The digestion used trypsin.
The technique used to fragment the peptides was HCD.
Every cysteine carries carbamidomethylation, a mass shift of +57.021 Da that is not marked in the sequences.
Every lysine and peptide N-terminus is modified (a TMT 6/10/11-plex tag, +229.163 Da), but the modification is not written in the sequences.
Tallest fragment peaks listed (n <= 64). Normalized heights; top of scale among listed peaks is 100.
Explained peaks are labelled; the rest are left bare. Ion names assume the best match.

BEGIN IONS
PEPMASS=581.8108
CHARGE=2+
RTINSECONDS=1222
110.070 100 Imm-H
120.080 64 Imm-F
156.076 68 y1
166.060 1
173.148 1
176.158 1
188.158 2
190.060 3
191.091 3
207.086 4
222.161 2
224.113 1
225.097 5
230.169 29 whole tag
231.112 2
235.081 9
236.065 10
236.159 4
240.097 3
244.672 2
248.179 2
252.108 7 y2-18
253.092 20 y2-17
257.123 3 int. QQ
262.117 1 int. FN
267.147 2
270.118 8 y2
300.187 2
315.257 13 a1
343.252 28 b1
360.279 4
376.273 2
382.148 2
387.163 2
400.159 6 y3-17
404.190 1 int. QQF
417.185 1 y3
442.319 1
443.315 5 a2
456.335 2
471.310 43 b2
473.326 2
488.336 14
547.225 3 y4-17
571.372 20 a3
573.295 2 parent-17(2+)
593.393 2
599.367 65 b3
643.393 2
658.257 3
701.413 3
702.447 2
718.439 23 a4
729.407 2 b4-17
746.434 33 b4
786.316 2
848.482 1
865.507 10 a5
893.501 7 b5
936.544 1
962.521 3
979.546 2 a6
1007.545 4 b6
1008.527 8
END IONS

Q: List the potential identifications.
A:
1. LQQFFNH | 99%